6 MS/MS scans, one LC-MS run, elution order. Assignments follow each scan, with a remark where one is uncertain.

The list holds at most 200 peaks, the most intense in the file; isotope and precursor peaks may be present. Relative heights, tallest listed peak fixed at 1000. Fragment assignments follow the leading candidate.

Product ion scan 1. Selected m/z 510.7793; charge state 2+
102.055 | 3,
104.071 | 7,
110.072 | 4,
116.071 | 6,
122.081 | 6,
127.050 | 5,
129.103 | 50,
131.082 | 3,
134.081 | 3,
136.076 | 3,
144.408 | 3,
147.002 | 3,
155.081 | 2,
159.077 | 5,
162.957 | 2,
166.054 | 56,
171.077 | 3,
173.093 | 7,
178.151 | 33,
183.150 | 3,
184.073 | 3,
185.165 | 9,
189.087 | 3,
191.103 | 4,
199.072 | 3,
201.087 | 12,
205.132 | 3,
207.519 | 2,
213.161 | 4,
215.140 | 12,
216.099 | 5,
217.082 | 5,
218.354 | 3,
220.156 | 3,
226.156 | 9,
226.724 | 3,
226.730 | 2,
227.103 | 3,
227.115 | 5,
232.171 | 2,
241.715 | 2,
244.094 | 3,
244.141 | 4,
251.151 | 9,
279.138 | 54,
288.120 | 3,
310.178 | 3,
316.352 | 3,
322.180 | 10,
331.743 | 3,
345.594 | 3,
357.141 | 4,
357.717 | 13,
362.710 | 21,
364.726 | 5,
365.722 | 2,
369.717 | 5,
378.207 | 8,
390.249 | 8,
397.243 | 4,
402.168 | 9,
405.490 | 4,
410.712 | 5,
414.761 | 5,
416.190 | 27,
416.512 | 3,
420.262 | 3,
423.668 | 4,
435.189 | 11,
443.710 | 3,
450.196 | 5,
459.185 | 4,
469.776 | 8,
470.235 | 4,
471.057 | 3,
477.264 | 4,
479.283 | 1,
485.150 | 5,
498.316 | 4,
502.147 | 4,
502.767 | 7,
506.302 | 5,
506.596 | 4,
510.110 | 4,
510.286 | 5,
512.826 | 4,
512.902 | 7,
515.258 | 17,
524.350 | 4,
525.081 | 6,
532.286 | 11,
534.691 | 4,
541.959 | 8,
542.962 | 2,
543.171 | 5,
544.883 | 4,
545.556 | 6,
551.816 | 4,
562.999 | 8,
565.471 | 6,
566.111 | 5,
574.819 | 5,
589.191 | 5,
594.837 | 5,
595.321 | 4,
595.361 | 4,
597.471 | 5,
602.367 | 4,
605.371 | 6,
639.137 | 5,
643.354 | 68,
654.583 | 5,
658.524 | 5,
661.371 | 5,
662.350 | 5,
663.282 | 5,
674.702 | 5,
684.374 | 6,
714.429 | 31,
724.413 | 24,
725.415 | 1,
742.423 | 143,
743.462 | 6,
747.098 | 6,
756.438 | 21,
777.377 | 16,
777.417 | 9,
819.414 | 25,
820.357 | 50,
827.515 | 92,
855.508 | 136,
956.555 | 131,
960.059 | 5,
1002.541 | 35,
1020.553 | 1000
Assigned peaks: y1-CH4SO 102.055 | y1 166.054 | y2-CH4SO 215.140 | b2-NH3 227.115 | b2 244.141 | y2 279.138 | b6(2+) 322.180 | b7-H2O(2+) 362.710 | y3 378.207 | b4 416.190 | y4 506.302 | b5 515.258 | y5 605.371 | b6 643.354 | a7 714.429 | b7-H2O 724.413 | b7-H2O 13C 725.415 | b7 742.423 | y7 777.417 | a8 827.515 | b8 855.508 | parent 1020.553
Match: SRGDVKVIM[Oxidation], very strong, 99%
Modifications: oxidation on M9
Chemical formula: C42H77N13O14S
Monoisotopic mass: 1019.5434 Da
Backbone bonds with an ion: 6 of 8
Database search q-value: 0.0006

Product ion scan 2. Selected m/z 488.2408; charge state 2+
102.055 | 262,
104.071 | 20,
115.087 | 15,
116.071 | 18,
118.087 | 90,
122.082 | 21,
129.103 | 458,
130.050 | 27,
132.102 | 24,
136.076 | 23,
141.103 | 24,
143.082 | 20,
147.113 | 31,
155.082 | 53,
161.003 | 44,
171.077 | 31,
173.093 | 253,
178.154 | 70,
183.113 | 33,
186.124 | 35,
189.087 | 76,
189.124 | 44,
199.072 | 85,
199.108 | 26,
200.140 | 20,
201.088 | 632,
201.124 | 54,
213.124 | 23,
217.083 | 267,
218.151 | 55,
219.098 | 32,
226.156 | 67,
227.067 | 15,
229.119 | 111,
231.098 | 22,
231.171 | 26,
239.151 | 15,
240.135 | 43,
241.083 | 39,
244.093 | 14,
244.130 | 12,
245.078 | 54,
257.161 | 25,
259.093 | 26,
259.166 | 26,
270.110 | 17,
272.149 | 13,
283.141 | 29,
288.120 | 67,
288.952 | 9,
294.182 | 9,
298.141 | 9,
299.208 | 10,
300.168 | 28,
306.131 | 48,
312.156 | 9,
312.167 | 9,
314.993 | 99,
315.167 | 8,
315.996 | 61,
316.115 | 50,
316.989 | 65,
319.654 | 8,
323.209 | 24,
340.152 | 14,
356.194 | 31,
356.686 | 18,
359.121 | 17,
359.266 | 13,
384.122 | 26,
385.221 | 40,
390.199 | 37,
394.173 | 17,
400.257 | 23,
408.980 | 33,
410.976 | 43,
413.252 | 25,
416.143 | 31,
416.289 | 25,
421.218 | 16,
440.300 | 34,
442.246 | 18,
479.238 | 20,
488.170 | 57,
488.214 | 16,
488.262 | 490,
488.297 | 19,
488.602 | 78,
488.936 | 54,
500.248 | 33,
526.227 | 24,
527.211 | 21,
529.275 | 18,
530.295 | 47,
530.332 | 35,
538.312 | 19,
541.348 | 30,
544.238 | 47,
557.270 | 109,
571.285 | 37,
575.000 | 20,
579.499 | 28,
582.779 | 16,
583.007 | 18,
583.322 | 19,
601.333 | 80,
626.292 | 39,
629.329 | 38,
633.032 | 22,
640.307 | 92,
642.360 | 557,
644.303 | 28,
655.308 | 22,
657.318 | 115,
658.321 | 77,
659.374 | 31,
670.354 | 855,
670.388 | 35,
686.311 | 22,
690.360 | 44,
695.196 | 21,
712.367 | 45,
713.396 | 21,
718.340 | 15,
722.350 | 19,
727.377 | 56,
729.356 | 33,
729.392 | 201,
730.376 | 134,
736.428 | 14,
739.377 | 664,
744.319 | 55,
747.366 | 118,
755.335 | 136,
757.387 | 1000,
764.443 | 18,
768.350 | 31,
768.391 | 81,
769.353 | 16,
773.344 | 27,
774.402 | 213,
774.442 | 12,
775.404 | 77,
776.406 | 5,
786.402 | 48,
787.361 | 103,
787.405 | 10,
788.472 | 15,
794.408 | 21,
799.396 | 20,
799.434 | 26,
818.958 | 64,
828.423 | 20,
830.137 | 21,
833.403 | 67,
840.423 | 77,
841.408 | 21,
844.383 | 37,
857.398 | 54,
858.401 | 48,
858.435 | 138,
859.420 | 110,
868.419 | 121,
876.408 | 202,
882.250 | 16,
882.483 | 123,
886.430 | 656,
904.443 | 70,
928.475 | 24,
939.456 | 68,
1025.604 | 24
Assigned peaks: immonium E 102.055 | internal-SE-CO 189.087 | internal-SE-H2O 199.072 | y2-H2O 201.088 | a2 201.124 | internal-SE 217.083 | y2 219.098 | b2 229.119 | y3-H2O 288.120 | y3 306.131 | b3 385.221 | parent-H2O(2+) 479.238 | b4 500.248 | a5 529.275 | b5 557.270 | a6 642.360 | b6 670.354 | y7-H2O 729.356 | a7 729.392 | b7-H2O 739.377 | y7 747.366 | b7 757.387 | a8 858.435 | b8-H2O 868.419 | y8 876.408 | b8 886.430
Match: VERDGLSEA, very strong, 99%
Modifications: none
Chemical formula: C39H66N12O17
Monoisotopic mass: 974.4669 Da
Backbone bonds with an ion: 8 of 8
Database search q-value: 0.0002

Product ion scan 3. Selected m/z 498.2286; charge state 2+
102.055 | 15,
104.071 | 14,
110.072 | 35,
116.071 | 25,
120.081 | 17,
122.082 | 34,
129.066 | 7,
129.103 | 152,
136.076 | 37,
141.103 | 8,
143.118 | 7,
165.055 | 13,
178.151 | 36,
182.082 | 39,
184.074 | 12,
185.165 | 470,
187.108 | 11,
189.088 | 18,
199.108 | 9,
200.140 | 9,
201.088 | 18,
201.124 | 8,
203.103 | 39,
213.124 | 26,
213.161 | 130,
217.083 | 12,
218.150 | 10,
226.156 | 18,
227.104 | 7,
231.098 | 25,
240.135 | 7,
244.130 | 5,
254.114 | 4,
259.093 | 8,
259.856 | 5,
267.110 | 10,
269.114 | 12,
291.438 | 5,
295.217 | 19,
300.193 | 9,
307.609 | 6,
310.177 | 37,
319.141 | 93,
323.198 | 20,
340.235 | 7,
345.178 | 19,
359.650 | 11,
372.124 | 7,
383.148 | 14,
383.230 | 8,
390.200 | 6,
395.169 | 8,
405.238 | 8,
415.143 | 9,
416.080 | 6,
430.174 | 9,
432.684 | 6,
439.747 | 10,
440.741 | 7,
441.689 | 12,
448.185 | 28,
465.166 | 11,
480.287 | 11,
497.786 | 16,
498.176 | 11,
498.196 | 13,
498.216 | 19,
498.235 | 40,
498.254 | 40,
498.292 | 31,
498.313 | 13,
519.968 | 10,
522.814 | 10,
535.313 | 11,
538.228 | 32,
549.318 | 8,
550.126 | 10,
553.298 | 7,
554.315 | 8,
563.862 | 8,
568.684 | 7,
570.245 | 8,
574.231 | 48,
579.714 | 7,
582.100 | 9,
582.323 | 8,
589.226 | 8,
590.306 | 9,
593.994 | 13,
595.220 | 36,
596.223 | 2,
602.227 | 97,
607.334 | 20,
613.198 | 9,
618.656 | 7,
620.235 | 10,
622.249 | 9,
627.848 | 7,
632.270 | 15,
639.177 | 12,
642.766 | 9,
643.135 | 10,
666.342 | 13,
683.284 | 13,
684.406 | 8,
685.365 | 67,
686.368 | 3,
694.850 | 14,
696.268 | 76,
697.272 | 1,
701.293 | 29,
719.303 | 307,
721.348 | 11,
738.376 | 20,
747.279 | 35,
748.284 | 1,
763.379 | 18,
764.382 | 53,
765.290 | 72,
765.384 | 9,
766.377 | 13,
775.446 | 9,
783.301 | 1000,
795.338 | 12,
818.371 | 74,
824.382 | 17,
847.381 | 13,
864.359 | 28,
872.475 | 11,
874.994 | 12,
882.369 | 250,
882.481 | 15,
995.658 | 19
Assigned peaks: immonium E 102.055 | immonium H 110.072 | immonium Y 136.076 | y1 182.082 | a2 185.165 | internal-VS 187.108 | internal-ST 189.088 | b2 213.161 | internal-EH 267.110 | b3 300.193 | y2 319.141 | y6-H2O(2+) 383.148 | b4-H2O 383.230 | y3-H2O 430.174 | y7-H2O(2+) 432.684 | y7(2+) 441.689 | y3 448.185 | internal-STM[Oxidation]E 465.166 | y4 595.220 | y4 13C 596.223 | y5-CH4SO 632.270 | y5 696.268 | y5 13C 697.272 | y6-CH4SO 719.303 | y6-H2O 765.290 | y6 783.301 | y7-CH4SO 818.371 | y7-H2O 864.359 | y7 882.369
Match: IVSTM[Oxidation]EHY, very strong, 99%
Modifications: oxidation on M5
Chemical formula: C43H66N10O15S
Monoisotopic mass: 994.4430 Da
Backbone bonds with an ion: 7 of 7
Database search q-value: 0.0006

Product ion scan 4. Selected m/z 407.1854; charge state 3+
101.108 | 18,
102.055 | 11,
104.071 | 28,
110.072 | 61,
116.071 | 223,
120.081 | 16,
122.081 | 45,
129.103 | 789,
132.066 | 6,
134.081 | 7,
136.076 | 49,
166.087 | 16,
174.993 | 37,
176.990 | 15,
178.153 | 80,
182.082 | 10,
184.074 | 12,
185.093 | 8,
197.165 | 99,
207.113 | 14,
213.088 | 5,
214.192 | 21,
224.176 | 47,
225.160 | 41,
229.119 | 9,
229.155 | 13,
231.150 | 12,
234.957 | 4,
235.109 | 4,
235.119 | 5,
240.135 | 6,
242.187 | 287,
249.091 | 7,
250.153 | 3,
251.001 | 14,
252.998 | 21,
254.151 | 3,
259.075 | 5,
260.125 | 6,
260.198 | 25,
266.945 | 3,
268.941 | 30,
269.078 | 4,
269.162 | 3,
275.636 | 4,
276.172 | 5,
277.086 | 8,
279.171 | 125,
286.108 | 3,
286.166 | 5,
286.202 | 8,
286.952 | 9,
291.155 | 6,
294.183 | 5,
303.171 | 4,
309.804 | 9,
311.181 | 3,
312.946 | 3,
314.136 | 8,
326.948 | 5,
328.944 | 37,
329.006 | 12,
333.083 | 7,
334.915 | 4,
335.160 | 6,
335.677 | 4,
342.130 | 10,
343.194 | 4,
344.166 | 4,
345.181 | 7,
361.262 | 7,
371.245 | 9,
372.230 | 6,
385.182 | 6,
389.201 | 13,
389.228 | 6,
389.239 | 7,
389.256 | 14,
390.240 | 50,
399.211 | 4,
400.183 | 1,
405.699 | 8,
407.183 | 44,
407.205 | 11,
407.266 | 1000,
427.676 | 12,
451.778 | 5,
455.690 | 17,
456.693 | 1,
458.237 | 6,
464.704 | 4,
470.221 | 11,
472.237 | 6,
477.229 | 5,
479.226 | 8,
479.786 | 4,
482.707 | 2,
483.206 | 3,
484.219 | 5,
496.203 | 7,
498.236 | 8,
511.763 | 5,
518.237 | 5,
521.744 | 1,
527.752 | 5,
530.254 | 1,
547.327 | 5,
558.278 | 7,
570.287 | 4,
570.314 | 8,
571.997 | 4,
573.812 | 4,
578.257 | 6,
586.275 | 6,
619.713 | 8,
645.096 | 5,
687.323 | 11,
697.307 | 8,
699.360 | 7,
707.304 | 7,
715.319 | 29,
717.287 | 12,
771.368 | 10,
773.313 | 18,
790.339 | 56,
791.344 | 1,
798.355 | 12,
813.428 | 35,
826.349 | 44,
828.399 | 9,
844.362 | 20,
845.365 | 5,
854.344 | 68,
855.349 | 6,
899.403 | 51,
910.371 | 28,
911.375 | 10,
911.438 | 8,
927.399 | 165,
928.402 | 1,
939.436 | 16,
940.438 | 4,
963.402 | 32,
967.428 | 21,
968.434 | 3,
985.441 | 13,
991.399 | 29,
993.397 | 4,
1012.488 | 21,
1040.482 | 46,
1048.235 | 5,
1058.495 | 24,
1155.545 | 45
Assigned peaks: immonium E 102.055 | immonium H 110.072 | y1 116.071 | immonium Y 136.076 | b2-CH4SO 213.088 | y2 229.155 | a2 249.091 | b2-H2O 259.075 | b2 277.086 | b3-CH4SO 342.130 | y5(2+) 343.194 | b6(2+) 427.676 | y7(2+) 472.237 | b7(2+) 496.203 | y8-H2O(2+) 527.752 | b6-CH4SO 790.339 | b6-CH4SO 13C 791.344 | a6 826.349 | b6 854.344 | b6 13C 855.349 | b7-CH4SO 927.399 | b7-CH4SO 13C 928.402 | a7 963.402 | b7 991.399 | b8-CH4SO 1040.482
Match: M[Oxidation]EEEYRHIP, moderate, 70%

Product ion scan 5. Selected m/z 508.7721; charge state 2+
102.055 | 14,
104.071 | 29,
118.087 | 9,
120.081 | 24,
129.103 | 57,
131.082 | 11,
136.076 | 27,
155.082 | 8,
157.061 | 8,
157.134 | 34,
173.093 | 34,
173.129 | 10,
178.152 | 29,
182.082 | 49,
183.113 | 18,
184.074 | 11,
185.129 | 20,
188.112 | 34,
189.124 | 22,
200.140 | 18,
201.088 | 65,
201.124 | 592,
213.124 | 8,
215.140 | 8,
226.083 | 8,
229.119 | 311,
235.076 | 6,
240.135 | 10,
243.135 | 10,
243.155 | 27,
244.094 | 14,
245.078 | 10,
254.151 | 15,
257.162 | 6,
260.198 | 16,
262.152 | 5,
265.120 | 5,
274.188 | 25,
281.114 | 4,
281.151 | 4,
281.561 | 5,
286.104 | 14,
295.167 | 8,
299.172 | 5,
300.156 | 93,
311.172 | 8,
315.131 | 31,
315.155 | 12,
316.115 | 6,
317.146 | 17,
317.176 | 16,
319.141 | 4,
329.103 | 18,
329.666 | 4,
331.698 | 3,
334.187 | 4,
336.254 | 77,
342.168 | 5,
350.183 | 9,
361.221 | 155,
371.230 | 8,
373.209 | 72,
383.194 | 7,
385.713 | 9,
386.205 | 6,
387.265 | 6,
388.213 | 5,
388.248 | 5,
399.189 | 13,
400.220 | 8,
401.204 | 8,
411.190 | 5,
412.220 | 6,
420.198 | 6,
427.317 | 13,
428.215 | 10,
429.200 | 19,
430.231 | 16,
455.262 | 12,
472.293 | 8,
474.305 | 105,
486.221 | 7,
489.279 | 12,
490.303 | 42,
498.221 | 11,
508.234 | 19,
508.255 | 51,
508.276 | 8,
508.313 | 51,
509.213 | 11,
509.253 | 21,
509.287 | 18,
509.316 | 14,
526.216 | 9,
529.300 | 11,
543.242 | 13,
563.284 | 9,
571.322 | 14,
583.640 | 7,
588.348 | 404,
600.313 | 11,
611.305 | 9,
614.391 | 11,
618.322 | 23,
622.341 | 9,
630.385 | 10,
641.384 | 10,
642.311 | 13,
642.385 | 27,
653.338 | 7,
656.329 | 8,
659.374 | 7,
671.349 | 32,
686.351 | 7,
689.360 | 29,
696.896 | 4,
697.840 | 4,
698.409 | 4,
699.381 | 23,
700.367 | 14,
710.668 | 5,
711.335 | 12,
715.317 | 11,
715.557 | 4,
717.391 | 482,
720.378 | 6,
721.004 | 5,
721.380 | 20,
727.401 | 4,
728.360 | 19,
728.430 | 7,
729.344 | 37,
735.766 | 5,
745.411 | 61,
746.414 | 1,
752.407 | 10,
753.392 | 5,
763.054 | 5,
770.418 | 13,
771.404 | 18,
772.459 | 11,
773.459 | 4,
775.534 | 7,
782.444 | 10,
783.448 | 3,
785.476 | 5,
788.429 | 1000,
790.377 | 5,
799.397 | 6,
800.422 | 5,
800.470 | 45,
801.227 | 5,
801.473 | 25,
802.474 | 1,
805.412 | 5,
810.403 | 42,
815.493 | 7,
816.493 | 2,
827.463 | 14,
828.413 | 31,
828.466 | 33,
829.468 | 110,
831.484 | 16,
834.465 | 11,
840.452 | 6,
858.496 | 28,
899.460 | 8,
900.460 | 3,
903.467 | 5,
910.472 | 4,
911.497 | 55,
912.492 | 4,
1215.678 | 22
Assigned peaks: immonium E 102.055 | y1 118.087 | internal-LA-CO 157.134 | internal-AE-CO 173.093 | internal-LA 185.129 | internal-AE 201.088 | a2 201.124 | b2 229.119 | y5-H2O(2+) 257.162 | b3 300.156 | y8-H2O(2+) 385.713 | y8-NH3(2+) 386.205 | a4 401.204 | b4-H2O 411.190 | b4 429.200 | b5 486.221 | y6-NH3 571.322 | y6 588.348 | y7-H2O 699.381 | y7-NH3 700.367 | y7 717.391 | y8-H2O 770.418 | y8-NH3 771.404 | y8 788.429 | b9 899.460 | b9 13C 900.460
Match: DLAEGRSAVV, strong, 90%; DLAEGRSVAV, very weak, 5%
Modifications: none
Chemical formula: C42H73N13O16
Monoisotopic mass: 1015.5298 Da
Backbone bonds with an ion: 5 of 9
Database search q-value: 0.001

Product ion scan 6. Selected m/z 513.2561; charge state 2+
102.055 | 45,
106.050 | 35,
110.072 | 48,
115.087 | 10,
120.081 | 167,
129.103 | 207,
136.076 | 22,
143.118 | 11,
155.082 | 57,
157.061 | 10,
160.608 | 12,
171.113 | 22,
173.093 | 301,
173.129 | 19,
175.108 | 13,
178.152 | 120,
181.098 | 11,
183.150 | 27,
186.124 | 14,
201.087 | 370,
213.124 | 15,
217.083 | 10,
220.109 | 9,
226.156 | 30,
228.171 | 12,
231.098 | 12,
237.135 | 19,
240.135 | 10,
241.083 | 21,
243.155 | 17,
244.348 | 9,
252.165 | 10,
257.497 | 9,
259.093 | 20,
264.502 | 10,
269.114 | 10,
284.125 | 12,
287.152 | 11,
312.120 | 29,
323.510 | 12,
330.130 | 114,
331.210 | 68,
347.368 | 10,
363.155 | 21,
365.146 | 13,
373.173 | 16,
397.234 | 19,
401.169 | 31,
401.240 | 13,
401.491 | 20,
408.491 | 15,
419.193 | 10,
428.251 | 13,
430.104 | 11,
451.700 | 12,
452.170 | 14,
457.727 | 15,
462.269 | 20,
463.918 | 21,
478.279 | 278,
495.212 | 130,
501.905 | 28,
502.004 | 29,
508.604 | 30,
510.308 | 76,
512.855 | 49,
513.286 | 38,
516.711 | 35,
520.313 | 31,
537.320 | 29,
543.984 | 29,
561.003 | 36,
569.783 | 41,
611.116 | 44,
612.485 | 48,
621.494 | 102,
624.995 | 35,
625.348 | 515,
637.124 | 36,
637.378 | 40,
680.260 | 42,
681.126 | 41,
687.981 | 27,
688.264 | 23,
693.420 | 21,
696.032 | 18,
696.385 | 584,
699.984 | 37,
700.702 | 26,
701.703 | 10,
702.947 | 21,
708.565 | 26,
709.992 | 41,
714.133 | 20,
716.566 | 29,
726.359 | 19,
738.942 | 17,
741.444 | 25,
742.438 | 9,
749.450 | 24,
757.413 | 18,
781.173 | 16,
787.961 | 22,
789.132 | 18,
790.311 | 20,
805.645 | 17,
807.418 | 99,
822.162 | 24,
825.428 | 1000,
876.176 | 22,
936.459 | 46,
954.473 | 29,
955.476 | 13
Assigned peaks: immonium E 102.055 | immonium F 120.081 | a2 173.093 | y2 175.108 | b2 201.087 | internal-EE-CO 231.098 | internal-EE-H2O 241.083 | internal-EE 259.093 | b3-H2O 312.120 | b3 330.130 | y3 331.210 | a4 373.173 | b4 401.169 | y4 478.279 | y5 625.348 | y6 696.385 | y7-H2O 807.418 | y7 825.428 | y8-H2O 936.459 | y8 954.473 | y8 13C 955.476
Match: AEEAFFRGV, very strong, 99%
Modifications: none
Chemical formula: C47H68N12O14
Monoisotopic mass: 1024.4978 Da
Backbone bonds with an ion: 7 of 8
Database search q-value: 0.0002

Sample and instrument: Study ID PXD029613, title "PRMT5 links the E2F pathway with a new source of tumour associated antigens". The biological source of the sample is Homo sapiens. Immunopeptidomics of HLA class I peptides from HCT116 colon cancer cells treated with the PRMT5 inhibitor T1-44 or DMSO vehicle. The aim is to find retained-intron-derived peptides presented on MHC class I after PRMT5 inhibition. Recorded for this sample: strain: HCT116; material: colon cancer cells. The samples were not digested with a protease. Mass spectrometer used: Orbitrap Fusion Lumos.